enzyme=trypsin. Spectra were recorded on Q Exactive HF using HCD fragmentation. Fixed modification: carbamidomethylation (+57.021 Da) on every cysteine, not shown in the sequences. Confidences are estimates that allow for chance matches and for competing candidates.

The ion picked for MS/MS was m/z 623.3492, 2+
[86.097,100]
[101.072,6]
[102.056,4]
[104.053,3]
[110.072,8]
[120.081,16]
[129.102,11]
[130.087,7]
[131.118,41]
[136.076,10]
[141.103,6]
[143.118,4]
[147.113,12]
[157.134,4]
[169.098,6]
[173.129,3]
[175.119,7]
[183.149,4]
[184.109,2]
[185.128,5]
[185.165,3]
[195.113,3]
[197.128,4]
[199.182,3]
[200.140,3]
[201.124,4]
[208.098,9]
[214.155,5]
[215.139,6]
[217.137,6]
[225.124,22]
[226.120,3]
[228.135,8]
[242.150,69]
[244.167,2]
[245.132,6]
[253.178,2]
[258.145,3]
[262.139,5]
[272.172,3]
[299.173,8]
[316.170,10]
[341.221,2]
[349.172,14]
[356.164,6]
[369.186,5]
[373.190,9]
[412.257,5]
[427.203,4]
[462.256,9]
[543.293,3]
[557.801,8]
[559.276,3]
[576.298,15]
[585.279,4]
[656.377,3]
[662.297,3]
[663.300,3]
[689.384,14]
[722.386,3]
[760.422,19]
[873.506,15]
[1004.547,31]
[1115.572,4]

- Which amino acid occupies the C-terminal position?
  Lysine (K).

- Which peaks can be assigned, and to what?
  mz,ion
147.113,y_1 +K
262.139,y_2 +D
349.172,y_3 +S
462.256,y_4 +L
576.298,y_5 +N
689.384,y_6 +L
760.422,y_7 +A
873.506,y_8 +L
1004.547,y_9 +M
242.150,b_2 +LQ
373.190,b_3 +M
129.102,y_1-H2O
130.087,y_1-NH3
559.276,y_5-NH3
1115.572,y_10-NH3
557.801,y_10-H2O++
225.124,b_2-NH3
356.164,b_3-NH3
214.155,a_2
157.134,internal LA-CO
173.129,internal LS-CO
185.128,internal LA
200.140,internal LN-CO
201.124,internal LS
217.137,internal ML-CO
228.135,internal LN
245.132,internal ML
299.173,internal ALN
316.170,internal MLA
341.221,internal LNL
412.257,internal LALN
86.097,imm(L/I)
101.072,imm(Q)
104.053,imm(M)

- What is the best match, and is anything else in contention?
  LQMLALNLSDK - confident

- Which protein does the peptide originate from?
  Eukaryotic translation initiation factor 3 subunit C (eif-3.C, O02328, Caenorhabditis elegans), residues 809 to 819.

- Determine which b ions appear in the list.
  b2 and b3.

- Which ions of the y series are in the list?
  y1, y2, y3, y4, y5, y6, y7, y8 and y9.